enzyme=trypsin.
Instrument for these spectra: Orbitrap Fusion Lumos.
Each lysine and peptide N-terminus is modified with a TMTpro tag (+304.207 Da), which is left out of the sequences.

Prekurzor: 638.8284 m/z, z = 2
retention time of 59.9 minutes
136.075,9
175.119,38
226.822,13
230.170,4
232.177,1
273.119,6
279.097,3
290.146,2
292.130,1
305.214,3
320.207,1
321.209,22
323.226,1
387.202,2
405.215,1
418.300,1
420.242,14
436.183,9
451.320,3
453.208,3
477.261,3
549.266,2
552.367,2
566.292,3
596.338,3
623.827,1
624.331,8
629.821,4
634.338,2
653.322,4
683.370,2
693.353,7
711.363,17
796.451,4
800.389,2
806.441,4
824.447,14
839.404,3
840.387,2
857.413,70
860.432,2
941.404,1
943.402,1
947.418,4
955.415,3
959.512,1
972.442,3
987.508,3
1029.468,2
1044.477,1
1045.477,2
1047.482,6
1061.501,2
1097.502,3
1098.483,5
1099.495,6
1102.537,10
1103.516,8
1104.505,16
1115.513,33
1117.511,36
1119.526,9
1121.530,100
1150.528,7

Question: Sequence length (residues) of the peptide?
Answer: Its length is 8 residues.

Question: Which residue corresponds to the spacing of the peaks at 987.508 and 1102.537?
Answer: Delta = 115.029; match: aspartate (D) (residue mass 115.027).

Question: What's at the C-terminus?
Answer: R (arginine).

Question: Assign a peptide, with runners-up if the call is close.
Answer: DGFSLYDR (99%)

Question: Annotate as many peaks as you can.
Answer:
m/z 136.075: Imm-Y
m/z 175.119: y1
m/z 273.119: y2-NH3
m/z 279.097: internal-YD
m/z 290.146: y2
m/z 292.130: internal-GFS
m/z 305.214: cleaved tag
m/z 405.215: internal-GFSL
m/z 420.242: b1
m/z 436.183: y3-NH3
m/z 453.208: y3
m/z 477.261: b2
m/z 549.266: y4-NH3
m/z 566.292: y4
m/z 596.338: a3
m/z 624.331: b3
m/z 629.821: p-H2O^2+
m/z 653.322: y5
m/z 683.370: a4
m/z 693.353: b4-H2O
m/z 711.363: b4
m/z 796.451: a5
m/z 800.389: y6
m/z 806.441: b5-H2O
m/z 824.447: b5
m/z 839.404: y7-H2O
m/z 840.387: y7-NH3
m/z 857.413: y7
m/z 959.512: a6
m/z 987.508: b6
m/z 1102.537: b7

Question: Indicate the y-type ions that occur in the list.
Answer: y1, y2, y3, y4, y5, y6 and y7.